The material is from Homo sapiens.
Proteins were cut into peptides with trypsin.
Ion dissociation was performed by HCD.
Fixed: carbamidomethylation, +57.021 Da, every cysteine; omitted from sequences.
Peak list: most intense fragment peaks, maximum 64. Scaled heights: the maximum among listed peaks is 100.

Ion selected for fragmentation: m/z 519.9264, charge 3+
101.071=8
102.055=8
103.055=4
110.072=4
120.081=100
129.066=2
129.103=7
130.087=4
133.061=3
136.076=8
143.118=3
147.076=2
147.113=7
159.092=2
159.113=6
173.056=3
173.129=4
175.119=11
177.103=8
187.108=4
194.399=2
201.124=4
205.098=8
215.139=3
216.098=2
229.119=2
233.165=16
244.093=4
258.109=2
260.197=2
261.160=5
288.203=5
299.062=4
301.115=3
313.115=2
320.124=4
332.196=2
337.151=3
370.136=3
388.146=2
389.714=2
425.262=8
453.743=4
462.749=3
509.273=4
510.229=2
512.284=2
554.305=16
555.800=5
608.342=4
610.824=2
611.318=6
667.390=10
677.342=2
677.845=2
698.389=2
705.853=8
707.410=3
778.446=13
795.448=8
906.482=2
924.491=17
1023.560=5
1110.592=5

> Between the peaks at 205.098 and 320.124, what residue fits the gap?
Observed 115.026, residue mass 115.027, matched to aspartate (D).

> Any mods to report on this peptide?
None to report.

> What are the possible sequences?
FGDQSVEQIEHLR - 0.99

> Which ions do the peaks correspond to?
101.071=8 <imm(Q)>
102.055=8 <imm(E)>
103.055=4 <unassigned>
110.072=4 <imm(H)>
120.081=100 <imm(F)>
129.066=2 <unassigned>
129.103=7 <unassigned>
130.087=4 <unassigned>
133.061=3 <unassigned>
136.076=8 <unassigned>
143.118=3 <unassigned>
147.076=2 <unassigned>
147.113=7 <unassigned>
159.092=2 <unassigned>
159.113=6 <SV-CO internal>
173.056=3 <GD internal>
173.129=4 <unassigned>
175.119=11 <y1>
177.103=8 <a2>
187.108=4 <SV internal>
194.399=2 <unassigned>
201.124=4 <VE-CO internal>
205.098=8 <b2>
215.139=3 <unassigned>
216.098=2 <QS internal>
229.119=2 <VE internal>
233.165=16 <unassigned>
244.093=4 <DQ internal>
258.109=2 <EQ internal>
260.197=2 <unassigned>
261.160=5 <unassigned>
288.203=5 <y2>
299.062=4 <unassigned>
301.115=3 <GDQ internal>
313.115=2 <unassigned>
320.124=4 <b3>
332.196=2 <unassigned>
337.151=3 <unassigned>
370.136=3 <unassigned>
388.146=2 <GDQS internal>
389.714=2 <y6-NH3^2>
425.262=8 <y3>
453.743=4 <y7-H2O^2>
462.749=3 <y7^2>
509.273=4 <unassigned>
510.229=2 <unassigned>
512.284=2 <y8^2>
554.305=16 <y4>
555.800=5 <y9^2>
608.342=4 <unassigned>
610.824=2 <y10-H2O^2>
611.318=6 <y10-NH3^2>
667.390=10 <y5>
677.342=2 <y11^2>
677.845=2 <y11^2 iso1>
698.389=2 <unassigned>
705.853=8 <y12^2>
707.410=3 <unassigned>
778.446=13 <unassigned>
795.448=8 <y6>
906.482=2 <y7-H2O>
924.491=17 <y7>
1023.560=5 <y8>
1110.592=5 <y9>